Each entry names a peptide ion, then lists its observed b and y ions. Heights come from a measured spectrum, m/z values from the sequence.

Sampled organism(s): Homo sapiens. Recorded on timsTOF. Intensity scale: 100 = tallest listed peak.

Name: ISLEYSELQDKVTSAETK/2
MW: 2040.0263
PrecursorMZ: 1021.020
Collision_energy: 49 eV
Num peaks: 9
314.207 43 b3
443.250 66 b4
535.272 100 y5
636.320 96 y6
822.388 50 b7
978.510 41 y9
1063.531 39 b9
1219.653 23 y11
1348.695 45 y12

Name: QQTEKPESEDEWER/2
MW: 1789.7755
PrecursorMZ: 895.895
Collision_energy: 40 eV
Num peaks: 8
304.162 100 y2
358.172 62 b3
490.241 76 y3
619.283 17 y4
841.405 40 b7
950.385 58 y7
1172.507 22 b10
1176.480 24 y9

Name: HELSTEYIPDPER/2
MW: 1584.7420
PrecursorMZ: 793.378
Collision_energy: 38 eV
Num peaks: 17
267.109 54 b2
380.193 34 b3
401.214 82 y3
467.225 41 b4
516.241 56 y4
613.294 74 y5
697.315 100 b6
726.378 44 y6
860.378 64 b7
889.441 42 y7
973.463 73 b8
1018.484 96 y8
1119.532 32 y9
1185.542 37 b10
1206.564 20 y10
1319.648 20 y11
1448.690 19 y12

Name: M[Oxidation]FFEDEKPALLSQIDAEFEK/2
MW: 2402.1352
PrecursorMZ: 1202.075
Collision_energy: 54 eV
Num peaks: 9
423.224 78 y3
442.180 67 b3
623.304 100 y5
686.249 60 b5
815.292 64 b6
943.387 34 b7
1292.673 31 y11
1337.645 36 b11
1460.763 67 y13

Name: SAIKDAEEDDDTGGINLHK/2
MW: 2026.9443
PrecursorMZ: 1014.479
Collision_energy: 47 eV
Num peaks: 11
400.255 64 b4
511.299 51 y4
515.282 59 b5
681.404 92 y6
715.362 66 b7
839.473 36 y8
954.500 51 y9
1069.527 100 y10
1184.554 73 y11
1189.485 95 b11
1517.660 33 b15

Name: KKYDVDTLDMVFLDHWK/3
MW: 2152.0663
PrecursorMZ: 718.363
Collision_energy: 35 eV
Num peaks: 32
333.192 36 y2
349.685 53 y5(2+)
420.261 20 b3
423.219 40 y6(2+)
425.719 95 b7(2+)
470.251 65 y3
472.753 81 y7(2+)
482.261 64 b8(2+)
538.273 7 y8(2+)
539.774 85 b9(2+)
585.278 73 y4
595.787 72 y9(2+)
605.295 39 b10(2+)
634.356 59 b5
652.329 66 y10(2+)
654.829 43 b11(2+)
698.362 50 y5
702.853 70 y11(2+)
749.383 48 b6
809.900 69 y13(2+)
842.419 25 b14(2+)
845.430 100 y6
850.430 50 b7
910.948 59 b15(2+)
944.499 99 y7
948.945 29 y15(2+)
963.515 20 b8
1012.993 45 y16(2+)
1078.542 48 b9
1190.566 37 y9
1209.582 7 b10
1683.830 7 b14